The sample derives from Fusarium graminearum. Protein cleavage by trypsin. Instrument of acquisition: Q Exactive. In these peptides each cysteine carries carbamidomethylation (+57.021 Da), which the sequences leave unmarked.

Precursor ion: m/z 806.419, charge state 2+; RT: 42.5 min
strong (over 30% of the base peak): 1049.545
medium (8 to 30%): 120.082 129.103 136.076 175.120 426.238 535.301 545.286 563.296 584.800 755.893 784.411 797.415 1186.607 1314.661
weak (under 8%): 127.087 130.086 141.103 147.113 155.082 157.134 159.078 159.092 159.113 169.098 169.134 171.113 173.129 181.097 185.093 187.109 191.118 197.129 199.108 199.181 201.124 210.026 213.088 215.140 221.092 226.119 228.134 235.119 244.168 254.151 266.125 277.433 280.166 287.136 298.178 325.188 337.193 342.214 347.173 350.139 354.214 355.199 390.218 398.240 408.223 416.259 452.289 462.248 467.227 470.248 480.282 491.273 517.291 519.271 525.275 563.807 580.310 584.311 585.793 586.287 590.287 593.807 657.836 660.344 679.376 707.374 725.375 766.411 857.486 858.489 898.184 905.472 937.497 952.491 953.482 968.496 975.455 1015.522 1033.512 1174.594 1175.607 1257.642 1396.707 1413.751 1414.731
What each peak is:
m/z 136.076: Y immonium
m/z 159.092: W immonium
m/z 159.113: int. SV-CO
m/z 169.098: int. SV-H2O
m/z 169.134: int. PV-CO
m/z 171.113: a2
m/z 175.120: y1
m/z 181.097: b2-H2O
m/z 187.109: int. SV
m/z 197.129: int. PV
m/z 199.108: b2
m/z 228.134: int. VGA
m/z 235.119: int. HP
m/z 254.151: int. PVG
m/z 266.125: int. GAH
m/z 280.166: b3-H2O
m/z 287.136: y2-NH3
m/z 298.178: b3
m/z 325.188: int. PVGA
m/z 337.193: b4-H2O
m/z 355.199: b4
m/z 398.240: a5
m/z 408.223: b5-H2O
m/z 426.238: b5
m/z 462.248: int. PVGAH
m/z 467.227: y3
m/z 525.275: y8^2+
m/z 535.301: a6
m/z 545.286: b6-H2O
m/z 563.296: b6
m/z 580.310: y4
m/z 584.800: y9-H2O^2+
m/z 593.807: y9^2+
m/z 657.836: y11^2+
m/z 660.344: b7
m/z 679.376: y5
m/z 707.374: y12^2+
m/z 755.893: y13^2+
m/z 766.411: y6
m/z 797.415: precursor-H2O^2+
m/z 952.491: y7
m/z 1049.545: y8
m/z 1186.607: y9
m/z 1257.642: y10
m/z 1314.661: y11
m/z 1396.707: y12-NH3
What it could be:
  TPVGAHPWSVIYER: 0.99
Monoisotopic mass: 1610.8205 Da
Explained intensity: 70%
Bonds covered: 12 of 13
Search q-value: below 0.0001
Protein: Tryptophan synthase beta chain-like PALP domain-containing protein (FUG_LOCUS35182, A0A2H3FTP3)
Residues: 305-318
Taxon: Gibberella zeae